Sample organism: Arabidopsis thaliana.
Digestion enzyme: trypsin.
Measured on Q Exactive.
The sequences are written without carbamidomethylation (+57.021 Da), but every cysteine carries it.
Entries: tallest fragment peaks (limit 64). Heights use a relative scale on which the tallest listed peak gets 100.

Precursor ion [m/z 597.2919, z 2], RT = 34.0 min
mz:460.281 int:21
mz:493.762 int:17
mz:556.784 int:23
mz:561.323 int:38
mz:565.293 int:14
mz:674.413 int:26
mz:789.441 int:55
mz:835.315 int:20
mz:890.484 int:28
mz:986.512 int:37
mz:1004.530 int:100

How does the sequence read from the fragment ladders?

The precursor ion at m/z 597.2919 carries charge 2+, so its neutral mass is 1192.569 Da.

Reading the y ions from the C-terminus, with water plus a proton (19.018) as the start:
y? 460.281: +441.263 = residues left unassigned
y? 561.323: +101.042 = T
y? 674.413: +113.090 = L/I
y? 789.441: +115.028 = D
y? 890.484: +101.043 = T
y? 1004.530: +114.046 = N
From the final y ion to the whole peptide (MH+): 189.05 = M(+15.99) with the terminal +42.01

From these steps alone: (+42.01)-M(+15.99)NTDLT[441.263 Da]. L = Leu or Ile.

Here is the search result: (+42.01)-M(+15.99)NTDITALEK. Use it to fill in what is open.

441.263 Da is ALEK, whose residues add up to 441.259.
Its calculated mass is 1192.565 Da, and the precursor gives 1192.569.

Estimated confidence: 0.99
Interpreted peaks: y4 (460.28), y9-18^2 (493.76), y5 (561.32), precursor-64^2 (565.29), y6 (674.41), y7 (789.44), y8 (890.48), y9-18 (986.51), y9 (1004.53)